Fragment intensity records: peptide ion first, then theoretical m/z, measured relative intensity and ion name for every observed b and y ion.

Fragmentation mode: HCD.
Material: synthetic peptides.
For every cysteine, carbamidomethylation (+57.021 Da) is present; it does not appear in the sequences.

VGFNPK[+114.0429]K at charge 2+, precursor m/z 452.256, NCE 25
147.113/80 (y1);157.097/220 (b2);300.677/30 (y4^2);304.166/130 (b3);374.211/260 (y5^2);
389.251/40 (y2);402.722/100 (y6^2);418.208/160 (b4);486.303/999 (y3);600.346/500 (y4);
747.415/360 (y5);757.399/40 (b6);804.436/919 (y6)

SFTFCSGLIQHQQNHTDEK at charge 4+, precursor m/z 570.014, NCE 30
147.113/166 (y1);235.108/468 (b2);276.155/333 (y2);336.155/146 (b3);391.182/52 (y3);
492.230/73 (y4);545.601/62 (y14^3);568.758/229 (y9^2);598.944/229 (y15^3);632.787/73 (y10^2);
689.329/312 (y11^2);743.332/52 (y6);745.871/146 (y12^2);774.382/364 (y13^2);817.898/853 (y14^2);
871.390/52 (y7);897.913/999 (y15^2);971.447/73 (y16^2);999.449/52 (y8);1136.508/62 (y9);
1264.567/52 (y10)

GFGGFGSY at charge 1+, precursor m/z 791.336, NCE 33
182.081/519 (y1);205.097/529 (b2);262.119/589 (b3);269.113/579 (y2);319.140/999 (b4);
326.135/230 (y3);466.208/190 (b5);473.203/150 (y4);523.230/90 (b6);530.225/40 (y5);
587.246/80 (y6);610.262/80 (b7)

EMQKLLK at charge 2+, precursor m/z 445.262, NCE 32
147.113/999 (y1);260.197/539 (y2);261.090/50 (b2);315.221/30 (y5^2);373.281/400 (y3);
380.741/190 (y6^2);389.149/50 (b3);501.376/350 (y4);517.244/30 (b4);629.434/320 (y5);
630.328/100 (b5);743.412/50 (b6);760.475/90 (y6)

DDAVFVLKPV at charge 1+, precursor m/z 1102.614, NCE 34
215.139/260 (y2);231.061/60 (b2);302.098/679 (b3);343.234/190 (y3);401.167/999 (b4);
456.318/40 (y4);548.235/849 (b5);555.386/10 (y5);647.304/360 (b6);702.455/10 (y6);
760.388/50 (b7);985.535/30 (b9)

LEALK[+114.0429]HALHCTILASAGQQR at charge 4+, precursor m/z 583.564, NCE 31
175.119/80 (y1);243.134/160 (b2);280.151/70 (y5^2);303.178/90 (y2);314.171/70 (b3);
323.667/60 (y6^2);429.892/30 (b10^3);431.236/110 (y3);463.575/110 (b11^3);488.258/999 (y4);
559.295/490 (y5);562.643/20 (b14^3);564.320/110 (b9^2);644.335/80 (b10^2);646.327/719 (y6);
694.859/549 (b11^2);717.364/519 (y7);751.401/699 (b12^2);807.943/350 (b13^2);830.448/230 (y8);
843.461/220 (b14^2);886.977/60 (b15^2);990.573/50 (b8)

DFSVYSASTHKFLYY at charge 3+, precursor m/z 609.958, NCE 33
182.081/659 (y1);263.103/999 (b2);345.145/999 (y2);350.135/350 (b3);435.729/40 (y6^2);
449.203/20 (b4);458.229/30 (y3);486.253/50 (y7^2);529.769/100 (y8^2);565.287/100 (y9^2);
605.297/30 (y4);608.803/320 (y10^2);690.335/579 (y11^2);733.392/150 (y5);739.869/130 (y12^2);
742.364/30 (b13^2);783.385/300 (y13^2);870.451/100 (y6);971.499/50 (y7);1058.531/120 (y8);
1129.568/70 (y9);1216.600/110 (y10)

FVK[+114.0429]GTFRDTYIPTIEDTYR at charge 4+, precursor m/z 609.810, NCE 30
175.119/110 (y1);247.144/110 (b2);338.182/70 (y2);398.695/40 (y6^2);439.230/260 (y3);
489.282/60 (b3);497.746/360 (y8^2);554.257/470 (y4);583.801/200 (b9^2);665.333/709 (b10^2);
683.299/999 (y5);721.875/559 (b11^2);770.401/60 (b12^2);796.384/430 (y6);820.925/70 (b13^2);
897.431/290 (y7);994.484/270 (y8);1329.659/140 (b10);1442.743/70 (b11)

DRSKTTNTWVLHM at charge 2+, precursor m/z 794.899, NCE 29
150.058/30 (y1);272.135/30 (b2);287.117/999 (y2);359.167/10 (b3);400.201/380 (y3);
487.262/30 (b4);499.270/80 (y4);545.767/60 (b9^2);588.310/60 (b5);595.302/110 (b10^2);
651.844/90 (b11^2);685.349/40 (y5);689.358/30 (b6);720.373/879 (b12^2);737.385/280 (y12^2);
786.397/410 (y6);803.401/50 (b7);900.440/20 (y7);904.448/40 (b8);1001.487/20 (y8);
1090.528/80 (b9);1102.535/20 (y9);1189.596/310 (b10);1302.680/450 (b11);1317.662/20 (y11)

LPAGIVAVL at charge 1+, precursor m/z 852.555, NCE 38
211.144/110 (b2);231.170/20 (y2);282.181/60 (b3);339.203/999 (b4);452.287/210 (b5);
551.355/80 (b6);622.392/60 (b7)

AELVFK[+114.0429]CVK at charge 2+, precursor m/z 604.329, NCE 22
147.113/130 (y1);201.087/370 (b2);246.181/30 (y2);314.171/549 (b3);398.213/30 (y5^2);
406.212/130 (y3);413.239/260 (b4);447.747/80 (y6^2);504.289/599 (y7^2);560.308/80 (b5);
568.810/80 (y8^2);648.350/260 (y4);795.418/999 (y5);802.446/70 (b6);894.487/549 (y6);
962.476/20 (b7);1007.571/300 (y7);1061.545/130 (b8)